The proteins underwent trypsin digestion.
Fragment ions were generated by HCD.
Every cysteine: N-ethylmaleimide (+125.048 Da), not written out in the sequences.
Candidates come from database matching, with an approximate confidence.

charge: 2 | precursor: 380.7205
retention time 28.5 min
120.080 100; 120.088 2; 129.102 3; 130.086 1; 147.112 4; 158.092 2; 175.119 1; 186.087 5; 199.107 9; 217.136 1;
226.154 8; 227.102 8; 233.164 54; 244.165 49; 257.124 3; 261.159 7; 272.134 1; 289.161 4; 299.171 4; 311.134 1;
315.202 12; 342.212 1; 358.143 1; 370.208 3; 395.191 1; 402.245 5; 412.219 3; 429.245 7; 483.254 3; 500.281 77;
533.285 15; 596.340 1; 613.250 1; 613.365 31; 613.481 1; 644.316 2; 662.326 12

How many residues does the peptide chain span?
It has 7 residues.

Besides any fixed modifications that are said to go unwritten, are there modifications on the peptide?
None.

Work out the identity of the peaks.
120.080 Imm-F, 129.102 y1-H2O, 130.086 y1-NH3, 147.112 y1, 158.092 int. AN-CO, 186.087 int. AN, 226.154 y2-H2O, 233.164 a2, 244.165 y2, 257.124 int. ANA, 261.159 b2, 299.171 int. LAN, 315.202 y3, 370.208 int. LANA, 412.219 y4-NH3, 429.245 y4, 483.254 y5-NH3, 500.281 y5, 596.340 y6-NH3, 613.365 y6

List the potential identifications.
FLANAPK 99%

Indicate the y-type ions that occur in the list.
y1, y2, y3, y4, y5 and y6.